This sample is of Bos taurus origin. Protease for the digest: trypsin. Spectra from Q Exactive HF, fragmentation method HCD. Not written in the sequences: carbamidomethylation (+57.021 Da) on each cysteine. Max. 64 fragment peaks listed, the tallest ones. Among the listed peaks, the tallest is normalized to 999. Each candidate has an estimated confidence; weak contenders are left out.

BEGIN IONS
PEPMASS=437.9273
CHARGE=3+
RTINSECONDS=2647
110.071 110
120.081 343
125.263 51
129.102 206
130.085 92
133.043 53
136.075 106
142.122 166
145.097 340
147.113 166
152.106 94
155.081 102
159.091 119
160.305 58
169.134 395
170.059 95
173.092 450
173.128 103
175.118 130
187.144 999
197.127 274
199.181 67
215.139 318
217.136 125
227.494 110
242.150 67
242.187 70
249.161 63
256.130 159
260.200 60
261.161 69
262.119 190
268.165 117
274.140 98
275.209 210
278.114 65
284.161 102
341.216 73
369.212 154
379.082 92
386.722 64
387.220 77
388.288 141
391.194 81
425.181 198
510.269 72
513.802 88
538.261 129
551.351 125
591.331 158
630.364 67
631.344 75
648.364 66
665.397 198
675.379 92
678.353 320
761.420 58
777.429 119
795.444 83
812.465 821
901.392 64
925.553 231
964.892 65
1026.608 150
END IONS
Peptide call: LTATIFNYLKK - 0.99
Chemical formula: C63H102N14O16; Calculated mass: 1310.7598 Da; Error: +0.2 ppm; Share of listed intensity explained: 69%; Taxon: Bos taurus; Precursor neutral mass: 1310.760 Da
Identified fragments: imm F at 120.081; y1-H2O at 129.102; y1-NH3 at 130.085; imm Y at 136.075; int TA-CO at 145.097; y1 at 147.113; int TA-H2O at 155.081; int TA at 173.092; a2 at 187.144; b2-H2O at 197.127; b2 at 215.139; int LK at 242.187; int TAT-H2O at 256.130; int IF at 261.161; int FN at 262.119; b3-H2O at 268.165; int TAT at 274.140; y2 at 275.209; int NY at 278.114; b4-H2O at 369.212; b4 at 387.220; y3 at 388.288; int NYL at 391.194; int FNY at 425.181; y8 2+ at 513.802; y4 at 551.351; y10-NH3 2+ at 591.331; y5-NH3 at 648.364; y5 at 665.397; b7 at 761.420; y6-NH3 at 795.444; y6 at 812.465; y7 at 925.553; y8 at 1026.608